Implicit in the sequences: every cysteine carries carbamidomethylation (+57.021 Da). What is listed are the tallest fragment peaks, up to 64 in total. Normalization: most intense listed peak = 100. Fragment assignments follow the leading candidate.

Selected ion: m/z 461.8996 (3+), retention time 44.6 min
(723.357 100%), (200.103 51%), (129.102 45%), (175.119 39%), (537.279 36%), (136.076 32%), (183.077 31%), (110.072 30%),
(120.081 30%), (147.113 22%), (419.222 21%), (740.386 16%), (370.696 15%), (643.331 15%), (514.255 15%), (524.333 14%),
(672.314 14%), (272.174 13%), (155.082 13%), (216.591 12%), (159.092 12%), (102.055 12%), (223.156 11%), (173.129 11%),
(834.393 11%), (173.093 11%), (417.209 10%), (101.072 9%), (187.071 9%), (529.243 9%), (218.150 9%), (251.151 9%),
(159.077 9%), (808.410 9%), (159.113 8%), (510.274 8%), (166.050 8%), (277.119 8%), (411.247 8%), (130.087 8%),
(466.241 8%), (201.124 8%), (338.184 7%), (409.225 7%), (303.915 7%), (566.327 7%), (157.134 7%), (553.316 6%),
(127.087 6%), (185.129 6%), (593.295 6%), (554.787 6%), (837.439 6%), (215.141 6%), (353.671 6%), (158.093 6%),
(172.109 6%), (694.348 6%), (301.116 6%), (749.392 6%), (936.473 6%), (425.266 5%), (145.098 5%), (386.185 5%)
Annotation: 175.119 [y1] | 338.184 [y2] | 643.331 [y5] | 740.386 [y6] | 370.696 [y6^2+] | 837.439 [y7] | 419.222 [y7^2+] | 200.103 [b2] | 158.093 [y1-17] | 183.077 [b2-17] | 529.243 [b5-18] | 101.072 [a1] | 172.109 [a2] | 277.119 [int FE] | 102.055 [Imm-E] | 110.072 [Imm-H] | 120.081 [Imm-F] | 136.076 [Imm-Y]
Proposed sequence: QAFEAPPPHAYR
Match confidence: high, 99%
Mods: none
Molecular formula: C64H90N18O17
Calculated mass: 1382.6731 Da
Mass error: +2.8 ppm
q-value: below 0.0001
From protein: Thyroid receptor-interacting protein 6 (Trip6, Q9Z1Y4)
Location: 121-132
Stretches of unproven order: Q1-A2, F3-A5, P8-A10

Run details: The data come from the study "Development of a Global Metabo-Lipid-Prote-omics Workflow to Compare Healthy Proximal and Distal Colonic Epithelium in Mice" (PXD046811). The sample originates from Mus musculus. The sample: genotype: wild type; health: healthy. Proteins were digested with trypsin. Instrument and fragmentation method: Q Exactive HF-X, HCD.